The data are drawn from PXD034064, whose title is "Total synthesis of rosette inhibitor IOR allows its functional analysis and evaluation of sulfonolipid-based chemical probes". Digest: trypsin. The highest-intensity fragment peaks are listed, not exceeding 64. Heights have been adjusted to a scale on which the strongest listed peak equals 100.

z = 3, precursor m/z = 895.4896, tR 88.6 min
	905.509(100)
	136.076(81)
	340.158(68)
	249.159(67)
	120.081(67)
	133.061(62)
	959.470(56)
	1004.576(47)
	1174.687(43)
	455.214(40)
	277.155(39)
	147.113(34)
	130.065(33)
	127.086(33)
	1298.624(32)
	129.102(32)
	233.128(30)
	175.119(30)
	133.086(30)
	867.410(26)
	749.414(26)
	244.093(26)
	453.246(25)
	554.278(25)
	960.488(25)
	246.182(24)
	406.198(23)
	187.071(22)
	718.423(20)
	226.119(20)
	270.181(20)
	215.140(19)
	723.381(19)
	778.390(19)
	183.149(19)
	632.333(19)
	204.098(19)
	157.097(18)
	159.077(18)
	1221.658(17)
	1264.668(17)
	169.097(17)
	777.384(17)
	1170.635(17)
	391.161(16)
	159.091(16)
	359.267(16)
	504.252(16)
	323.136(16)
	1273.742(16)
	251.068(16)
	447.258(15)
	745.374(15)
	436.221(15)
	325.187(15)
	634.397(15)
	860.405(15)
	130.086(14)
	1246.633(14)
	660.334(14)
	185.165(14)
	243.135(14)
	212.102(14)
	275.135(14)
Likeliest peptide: YIEPIEDVPAGNIVGLVGVDQFLVK - 99%
Mods: none | Chemical formula: C125H198N28O37 | Theoretical neutral mass: 2683.4473 Da | Error: -0.1 ppm | Matched intensity: 59% | Bond coverage: 15 of 24 | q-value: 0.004 | Protein match: Elongation factor 2 (PTSG_10759, F2UQA6) | Position in protein: 439-463 | Protein's organism: Salpingoeca rosetta | Residues the ladder does not order: Y1-I2, P4-E6, P9-N12, G15-L16, G18-V19, Q21-F22
Fragment ions: y8 = 905.509 | imm Y = 136.076 | a2 = 249.159 | imm F = 120.081 | b8 = 959.470 | y9 = 1004.576 | y11 = 1174.687 | int(PIED) = 455.214 | b2 = 277.155 | y1 = 147.113 | b12 = 1298.624 | y1-H2O = 129.102 | y6 = 749.414 | int(DQ) = 244.093 | int(PAGNI) = 453.246 | int(PIEDV) = 554.278 | y2 = 246.182 | b3 = 406.198 | int(PAG) = 226.119 | int(IVG) = 270.181 | int(IE-CO) = 215.140 | int(VG) = 157.097 | int(PA) = 169.097 | int(DQF) = 391.161 | y3 = 359.267 | y12 = 1273.742 | b6 = 745.374 | int(VPAG) = 325.187 | y5 = 634.397 | b7 = 860.405 | y1-NH3 = 130.086 | int(IE) = 243.135